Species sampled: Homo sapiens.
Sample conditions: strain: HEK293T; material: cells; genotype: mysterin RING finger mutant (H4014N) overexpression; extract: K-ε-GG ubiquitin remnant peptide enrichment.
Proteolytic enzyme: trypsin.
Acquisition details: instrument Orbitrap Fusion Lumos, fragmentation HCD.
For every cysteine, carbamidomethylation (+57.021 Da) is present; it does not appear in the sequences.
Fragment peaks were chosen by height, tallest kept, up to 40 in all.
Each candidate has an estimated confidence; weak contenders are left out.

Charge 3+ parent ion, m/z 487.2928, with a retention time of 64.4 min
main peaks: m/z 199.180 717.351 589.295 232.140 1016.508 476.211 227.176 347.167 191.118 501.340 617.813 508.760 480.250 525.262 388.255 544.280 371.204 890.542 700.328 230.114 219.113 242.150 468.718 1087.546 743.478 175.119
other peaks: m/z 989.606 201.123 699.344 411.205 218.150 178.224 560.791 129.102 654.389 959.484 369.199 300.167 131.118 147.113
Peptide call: LQTQVFK[GG]LGLAK, probable, 90%
Modified residues: a diglycine remnant of ubiquitin on K7
Calculated monoisotopic mass: 1458.8558 Da
Share of listed intensity explained: 15%
Backbone bonds with an ion: 8 of 11
Protein match: Small ribosomal subunit protein uS4 (RPS9, P46781)
Order taken from the database: L1-Q2, T3-Q4, G9-L10
What each peak is: 501.34 = y5 | 388.26 = y4 | 890.54 = y7 | 242.15 = b2 | 743.48 = y6 | 989.61 = y8 | 201.12 = y2-NH3 | 218.15 = y2 | 129.10 = y1-H2O | 147.11 = y1